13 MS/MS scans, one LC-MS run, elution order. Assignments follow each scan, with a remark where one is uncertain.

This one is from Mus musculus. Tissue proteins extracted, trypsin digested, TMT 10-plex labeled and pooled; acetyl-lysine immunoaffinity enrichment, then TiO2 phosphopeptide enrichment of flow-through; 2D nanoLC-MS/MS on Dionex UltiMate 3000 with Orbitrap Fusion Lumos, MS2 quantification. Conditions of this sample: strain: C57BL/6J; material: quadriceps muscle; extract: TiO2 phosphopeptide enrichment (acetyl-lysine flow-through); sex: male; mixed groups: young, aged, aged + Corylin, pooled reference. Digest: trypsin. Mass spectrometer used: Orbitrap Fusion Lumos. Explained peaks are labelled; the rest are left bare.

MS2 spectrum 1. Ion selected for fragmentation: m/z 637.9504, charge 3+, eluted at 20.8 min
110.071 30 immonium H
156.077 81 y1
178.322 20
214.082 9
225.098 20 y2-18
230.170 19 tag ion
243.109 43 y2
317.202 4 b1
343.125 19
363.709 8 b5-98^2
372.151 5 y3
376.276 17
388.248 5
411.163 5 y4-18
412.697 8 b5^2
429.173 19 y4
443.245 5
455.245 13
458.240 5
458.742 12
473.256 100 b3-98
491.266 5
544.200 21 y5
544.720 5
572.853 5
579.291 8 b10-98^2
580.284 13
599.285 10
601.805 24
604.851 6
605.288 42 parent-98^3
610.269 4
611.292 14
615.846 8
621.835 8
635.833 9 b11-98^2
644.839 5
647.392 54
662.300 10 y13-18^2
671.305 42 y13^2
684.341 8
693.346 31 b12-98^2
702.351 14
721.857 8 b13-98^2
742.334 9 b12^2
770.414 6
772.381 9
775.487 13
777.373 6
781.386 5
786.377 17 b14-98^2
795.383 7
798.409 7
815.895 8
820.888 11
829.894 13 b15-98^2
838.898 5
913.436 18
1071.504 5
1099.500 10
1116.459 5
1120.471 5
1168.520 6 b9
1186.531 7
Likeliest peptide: [+229.1629]-SSS[+79.9663]PRGEASSLN[+0.9840]GESH, probability 0.90
Matched intensity: 57%

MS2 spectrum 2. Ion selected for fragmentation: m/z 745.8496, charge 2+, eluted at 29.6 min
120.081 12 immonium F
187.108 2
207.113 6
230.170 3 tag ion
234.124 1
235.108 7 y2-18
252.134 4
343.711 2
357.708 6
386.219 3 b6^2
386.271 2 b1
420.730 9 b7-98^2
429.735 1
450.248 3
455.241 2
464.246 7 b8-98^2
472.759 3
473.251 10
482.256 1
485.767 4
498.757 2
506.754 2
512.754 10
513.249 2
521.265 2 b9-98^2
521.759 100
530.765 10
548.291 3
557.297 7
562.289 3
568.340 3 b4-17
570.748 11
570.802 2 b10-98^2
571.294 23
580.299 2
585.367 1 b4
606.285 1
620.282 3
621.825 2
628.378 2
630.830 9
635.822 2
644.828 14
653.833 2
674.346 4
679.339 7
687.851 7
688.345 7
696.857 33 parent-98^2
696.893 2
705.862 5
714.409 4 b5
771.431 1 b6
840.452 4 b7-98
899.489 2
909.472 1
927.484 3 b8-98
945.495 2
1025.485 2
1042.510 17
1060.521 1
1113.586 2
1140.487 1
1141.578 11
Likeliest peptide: [+229.1629]-RAGAEGS[+79.9663]SNVFS, probability 0.50 or [+229.1629]-RAGAEGSS[+79.9663]NVFS, probability 0.30 or [+229.1629]-RAGAEGSSNVFS[+79.9663], probability 0.20

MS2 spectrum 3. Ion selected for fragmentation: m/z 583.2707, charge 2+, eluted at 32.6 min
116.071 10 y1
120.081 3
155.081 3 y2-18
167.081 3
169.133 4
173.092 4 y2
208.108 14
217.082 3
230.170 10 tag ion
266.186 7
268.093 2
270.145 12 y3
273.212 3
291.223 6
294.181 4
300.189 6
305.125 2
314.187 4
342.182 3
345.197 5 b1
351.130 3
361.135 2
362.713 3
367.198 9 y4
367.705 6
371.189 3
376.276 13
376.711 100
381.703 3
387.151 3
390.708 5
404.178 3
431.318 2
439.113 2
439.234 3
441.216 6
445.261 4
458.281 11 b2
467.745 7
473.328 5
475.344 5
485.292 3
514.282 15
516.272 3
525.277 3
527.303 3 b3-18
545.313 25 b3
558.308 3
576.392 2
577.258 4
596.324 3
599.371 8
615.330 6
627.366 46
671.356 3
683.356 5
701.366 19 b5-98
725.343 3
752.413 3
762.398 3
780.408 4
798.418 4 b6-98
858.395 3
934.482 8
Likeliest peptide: [+229.1629]-DLSSS[+79.9663]PPGP, probability 0.90 or [+229.1629]-DLSS[+79.9663]SPPGP, probability 0.10
Matched intensity: 24%
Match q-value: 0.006

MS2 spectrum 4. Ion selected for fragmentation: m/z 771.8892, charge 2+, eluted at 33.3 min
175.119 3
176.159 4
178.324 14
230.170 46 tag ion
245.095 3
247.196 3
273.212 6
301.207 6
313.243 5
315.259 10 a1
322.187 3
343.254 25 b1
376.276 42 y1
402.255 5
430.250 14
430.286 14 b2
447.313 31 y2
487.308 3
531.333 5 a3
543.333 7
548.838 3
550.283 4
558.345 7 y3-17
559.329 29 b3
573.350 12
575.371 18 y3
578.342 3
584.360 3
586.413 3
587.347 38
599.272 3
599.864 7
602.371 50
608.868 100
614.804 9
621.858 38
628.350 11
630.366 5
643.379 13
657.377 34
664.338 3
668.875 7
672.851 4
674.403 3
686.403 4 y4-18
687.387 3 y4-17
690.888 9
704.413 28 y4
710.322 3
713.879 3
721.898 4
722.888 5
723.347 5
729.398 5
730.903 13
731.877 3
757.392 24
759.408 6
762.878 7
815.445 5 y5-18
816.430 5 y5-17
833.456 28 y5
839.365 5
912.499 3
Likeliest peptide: [+229.1629]-LSEC[+45.9877]EEQAK[+229.1629] via the M+2 peak, probability 0.99
Matched intensity: 36%
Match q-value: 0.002

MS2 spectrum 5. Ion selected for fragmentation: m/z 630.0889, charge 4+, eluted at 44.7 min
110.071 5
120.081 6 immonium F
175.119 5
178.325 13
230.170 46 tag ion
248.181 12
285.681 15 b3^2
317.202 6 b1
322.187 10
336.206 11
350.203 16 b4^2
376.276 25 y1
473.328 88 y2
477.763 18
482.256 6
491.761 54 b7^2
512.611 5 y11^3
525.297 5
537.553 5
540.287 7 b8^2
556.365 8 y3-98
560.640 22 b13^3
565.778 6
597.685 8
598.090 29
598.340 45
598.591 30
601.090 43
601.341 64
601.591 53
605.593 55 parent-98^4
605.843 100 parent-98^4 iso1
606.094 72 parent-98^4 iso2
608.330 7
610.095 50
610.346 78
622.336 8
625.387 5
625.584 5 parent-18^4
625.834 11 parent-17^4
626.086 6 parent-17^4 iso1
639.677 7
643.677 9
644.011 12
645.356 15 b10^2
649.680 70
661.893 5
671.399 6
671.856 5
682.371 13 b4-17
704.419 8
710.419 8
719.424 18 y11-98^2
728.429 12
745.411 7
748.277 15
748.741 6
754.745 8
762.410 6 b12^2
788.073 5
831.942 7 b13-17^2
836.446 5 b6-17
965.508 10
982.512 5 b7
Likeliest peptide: [+229.1629]-SPREPGEPPLFSRPST[+79.9663]PK[+229.1629], probability 0.80 or [+229.1629]-SPREPGEPPLFSRPS[+79.9663]TPK[+229.1629], probability 0.10 or [+229.1629]-SPREPGEPPLFS[+79.9663]RPSTPK[+229.1629], probability 0.05

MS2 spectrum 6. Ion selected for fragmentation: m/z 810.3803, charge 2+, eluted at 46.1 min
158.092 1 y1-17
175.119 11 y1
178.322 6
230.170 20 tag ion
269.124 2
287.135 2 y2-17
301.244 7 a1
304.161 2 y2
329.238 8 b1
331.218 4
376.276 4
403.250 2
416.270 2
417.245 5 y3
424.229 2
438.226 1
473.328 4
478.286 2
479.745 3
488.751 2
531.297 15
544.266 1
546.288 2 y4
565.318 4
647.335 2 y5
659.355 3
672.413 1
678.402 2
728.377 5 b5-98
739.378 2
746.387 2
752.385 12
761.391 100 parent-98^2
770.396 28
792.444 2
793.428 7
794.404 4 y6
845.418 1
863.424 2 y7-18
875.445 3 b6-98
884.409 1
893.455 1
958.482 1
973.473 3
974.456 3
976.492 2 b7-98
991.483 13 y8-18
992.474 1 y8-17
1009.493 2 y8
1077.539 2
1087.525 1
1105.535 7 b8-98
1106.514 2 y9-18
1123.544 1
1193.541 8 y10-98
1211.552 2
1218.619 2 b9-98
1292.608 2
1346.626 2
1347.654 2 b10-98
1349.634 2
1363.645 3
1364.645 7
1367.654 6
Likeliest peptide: [+229.1629]-VS[+79.9663]N[+0.9840]QSFTEIER, probability 0.90
Matched intensity: 59%

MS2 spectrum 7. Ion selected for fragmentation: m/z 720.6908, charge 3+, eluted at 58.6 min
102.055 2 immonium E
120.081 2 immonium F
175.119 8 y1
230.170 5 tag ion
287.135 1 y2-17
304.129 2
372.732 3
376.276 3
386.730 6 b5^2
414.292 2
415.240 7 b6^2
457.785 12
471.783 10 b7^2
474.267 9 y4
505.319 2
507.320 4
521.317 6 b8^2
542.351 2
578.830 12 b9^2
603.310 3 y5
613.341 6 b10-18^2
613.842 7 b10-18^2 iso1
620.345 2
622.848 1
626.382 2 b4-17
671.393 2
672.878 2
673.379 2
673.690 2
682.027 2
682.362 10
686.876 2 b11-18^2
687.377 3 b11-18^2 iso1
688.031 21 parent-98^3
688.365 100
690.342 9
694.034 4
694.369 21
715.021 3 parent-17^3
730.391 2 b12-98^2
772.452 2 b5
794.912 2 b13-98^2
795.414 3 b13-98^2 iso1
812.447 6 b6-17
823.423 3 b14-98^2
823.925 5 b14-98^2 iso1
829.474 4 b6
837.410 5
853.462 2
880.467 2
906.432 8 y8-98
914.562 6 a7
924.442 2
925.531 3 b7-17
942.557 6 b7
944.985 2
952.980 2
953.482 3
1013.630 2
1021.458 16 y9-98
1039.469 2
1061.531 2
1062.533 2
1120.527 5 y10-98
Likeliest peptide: [+229.1629]-RVGTEGLVDSFS[+79.9663]Q[+0.9840]GLER, probability 0.90
Matched intensity: 47%

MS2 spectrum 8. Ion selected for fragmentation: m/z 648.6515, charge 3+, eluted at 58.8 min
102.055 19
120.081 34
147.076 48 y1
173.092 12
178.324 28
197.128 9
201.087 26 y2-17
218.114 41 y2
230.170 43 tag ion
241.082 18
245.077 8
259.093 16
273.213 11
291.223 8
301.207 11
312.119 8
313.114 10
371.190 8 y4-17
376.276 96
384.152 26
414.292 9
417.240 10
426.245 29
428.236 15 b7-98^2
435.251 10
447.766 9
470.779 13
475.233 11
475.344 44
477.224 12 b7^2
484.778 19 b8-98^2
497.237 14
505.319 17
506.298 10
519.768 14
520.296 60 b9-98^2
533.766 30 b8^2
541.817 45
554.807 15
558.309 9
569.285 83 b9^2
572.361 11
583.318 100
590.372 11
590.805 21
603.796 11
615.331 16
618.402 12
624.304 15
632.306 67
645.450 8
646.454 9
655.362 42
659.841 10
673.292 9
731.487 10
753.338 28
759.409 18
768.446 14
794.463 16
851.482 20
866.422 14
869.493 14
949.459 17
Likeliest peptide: [+229.1629]-T[+79.9663]GNAGSRLAC[+45.9877]GVIGIAQ via the M+1 peak, probability 0.50 or [+229.1629]-TGNAGS[+79.9663]RLAC[+45.9877]GVIGIAQ via the M+1 peak, probability 0.15

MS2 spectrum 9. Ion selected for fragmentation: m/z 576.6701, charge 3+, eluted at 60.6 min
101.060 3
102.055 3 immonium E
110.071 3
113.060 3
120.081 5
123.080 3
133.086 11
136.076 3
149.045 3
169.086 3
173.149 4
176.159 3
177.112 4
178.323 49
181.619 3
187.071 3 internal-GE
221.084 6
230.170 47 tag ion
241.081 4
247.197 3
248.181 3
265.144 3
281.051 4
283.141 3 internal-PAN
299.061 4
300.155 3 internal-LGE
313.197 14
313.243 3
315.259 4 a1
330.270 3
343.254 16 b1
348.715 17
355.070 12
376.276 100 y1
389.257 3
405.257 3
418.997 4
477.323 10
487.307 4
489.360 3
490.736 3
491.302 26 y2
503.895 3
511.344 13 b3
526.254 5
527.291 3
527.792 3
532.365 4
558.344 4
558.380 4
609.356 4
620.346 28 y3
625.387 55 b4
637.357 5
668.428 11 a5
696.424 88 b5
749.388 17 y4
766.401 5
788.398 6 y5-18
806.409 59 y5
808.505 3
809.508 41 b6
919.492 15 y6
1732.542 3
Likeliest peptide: [+229.1629]-LPANALLGEEN[+0.9840]K[+229.1629], probability 0.99
Matched intensity: 68%
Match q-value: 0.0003

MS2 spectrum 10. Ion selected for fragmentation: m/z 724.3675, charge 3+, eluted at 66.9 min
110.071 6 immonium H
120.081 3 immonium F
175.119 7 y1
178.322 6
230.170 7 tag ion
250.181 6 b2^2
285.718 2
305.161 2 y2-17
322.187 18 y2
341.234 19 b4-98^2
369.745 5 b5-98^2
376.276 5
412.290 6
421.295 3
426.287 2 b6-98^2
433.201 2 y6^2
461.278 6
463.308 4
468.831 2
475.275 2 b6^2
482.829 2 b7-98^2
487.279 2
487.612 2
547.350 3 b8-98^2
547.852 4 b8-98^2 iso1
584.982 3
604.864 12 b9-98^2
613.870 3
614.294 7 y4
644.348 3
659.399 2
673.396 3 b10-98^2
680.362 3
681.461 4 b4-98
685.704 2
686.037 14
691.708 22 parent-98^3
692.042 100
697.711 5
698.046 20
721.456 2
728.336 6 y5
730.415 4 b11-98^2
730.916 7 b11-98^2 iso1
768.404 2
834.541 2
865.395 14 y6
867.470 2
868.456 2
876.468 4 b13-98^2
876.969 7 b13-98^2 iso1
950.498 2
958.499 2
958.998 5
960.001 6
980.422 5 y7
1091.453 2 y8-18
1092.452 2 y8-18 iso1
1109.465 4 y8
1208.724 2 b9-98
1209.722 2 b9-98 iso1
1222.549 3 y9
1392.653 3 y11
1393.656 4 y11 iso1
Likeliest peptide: [+229.1629]-LRVT[+79.9663]GLLEN[+0.9840]HNYEFR, probability 0.90
Matched intensity: 48%

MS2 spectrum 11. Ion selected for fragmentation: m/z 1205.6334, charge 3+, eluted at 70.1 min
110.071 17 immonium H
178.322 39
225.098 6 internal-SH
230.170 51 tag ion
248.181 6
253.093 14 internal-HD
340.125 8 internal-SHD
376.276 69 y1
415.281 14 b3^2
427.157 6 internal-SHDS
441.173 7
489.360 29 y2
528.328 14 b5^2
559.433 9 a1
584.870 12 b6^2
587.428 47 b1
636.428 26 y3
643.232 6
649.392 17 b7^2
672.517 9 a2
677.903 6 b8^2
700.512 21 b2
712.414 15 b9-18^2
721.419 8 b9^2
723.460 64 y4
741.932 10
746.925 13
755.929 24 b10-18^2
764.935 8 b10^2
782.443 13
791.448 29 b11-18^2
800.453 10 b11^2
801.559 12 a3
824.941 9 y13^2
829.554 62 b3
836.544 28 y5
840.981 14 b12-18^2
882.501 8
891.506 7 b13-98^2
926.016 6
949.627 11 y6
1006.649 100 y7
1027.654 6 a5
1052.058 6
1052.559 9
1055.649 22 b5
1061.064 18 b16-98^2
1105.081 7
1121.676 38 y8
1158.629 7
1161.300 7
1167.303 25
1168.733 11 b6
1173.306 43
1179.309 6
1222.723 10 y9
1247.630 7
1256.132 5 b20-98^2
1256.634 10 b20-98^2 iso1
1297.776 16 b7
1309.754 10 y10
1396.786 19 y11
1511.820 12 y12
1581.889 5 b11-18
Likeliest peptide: [+229.1629]-K[+229.1629]IEPELEGSSAVT[+79.9663]SHDSSTN[+0.9840]GLISFIK[+229.1629], probability 0.90
Matched intensity: 81%

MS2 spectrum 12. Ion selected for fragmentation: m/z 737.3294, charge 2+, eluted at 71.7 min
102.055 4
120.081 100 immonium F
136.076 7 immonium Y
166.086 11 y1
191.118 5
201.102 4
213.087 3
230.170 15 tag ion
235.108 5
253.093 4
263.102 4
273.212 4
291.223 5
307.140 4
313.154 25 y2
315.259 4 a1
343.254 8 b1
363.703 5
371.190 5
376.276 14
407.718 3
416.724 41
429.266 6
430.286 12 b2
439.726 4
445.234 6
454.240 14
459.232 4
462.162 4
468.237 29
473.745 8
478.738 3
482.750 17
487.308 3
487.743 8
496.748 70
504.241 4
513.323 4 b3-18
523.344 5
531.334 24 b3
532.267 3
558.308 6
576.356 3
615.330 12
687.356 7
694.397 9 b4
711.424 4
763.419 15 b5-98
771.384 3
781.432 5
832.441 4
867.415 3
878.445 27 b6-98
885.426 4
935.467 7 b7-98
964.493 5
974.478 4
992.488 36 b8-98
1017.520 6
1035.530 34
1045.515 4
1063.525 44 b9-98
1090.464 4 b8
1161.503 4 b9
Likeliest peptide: [+229.1629]-LSTYS[+79.9663]DGGAFF, probability 0.99
Matched intensity: 47%
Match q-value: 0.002

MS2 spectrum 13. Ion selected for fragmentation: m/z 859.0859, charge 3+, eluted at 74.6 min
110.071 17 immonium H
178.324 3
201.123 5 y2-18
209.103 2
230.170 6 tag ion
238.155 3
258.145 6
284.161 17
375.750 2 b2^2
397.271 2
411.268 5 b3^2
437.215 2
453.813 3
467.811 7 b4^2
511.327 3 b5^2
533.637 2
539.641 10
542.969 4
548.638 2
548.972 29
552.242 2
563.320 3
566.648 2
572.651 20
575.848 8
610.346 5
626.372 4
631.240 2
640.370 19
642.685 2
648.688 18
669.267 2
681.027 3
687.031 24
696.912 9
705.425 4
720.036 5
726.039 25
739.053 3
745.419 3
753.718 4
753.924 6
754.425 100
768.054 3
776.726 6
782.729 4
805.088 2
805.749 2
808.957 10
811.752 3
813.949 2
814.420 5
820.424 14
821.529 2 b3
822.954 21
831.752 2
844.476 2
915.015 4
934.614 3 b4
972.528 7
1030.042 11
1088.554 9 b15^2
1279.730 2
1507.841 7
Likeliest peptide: [+229.1629]-YK[+229.1629]AISDELDHALN[+0.9840]DMT[+79.9663]SI, probability 0.30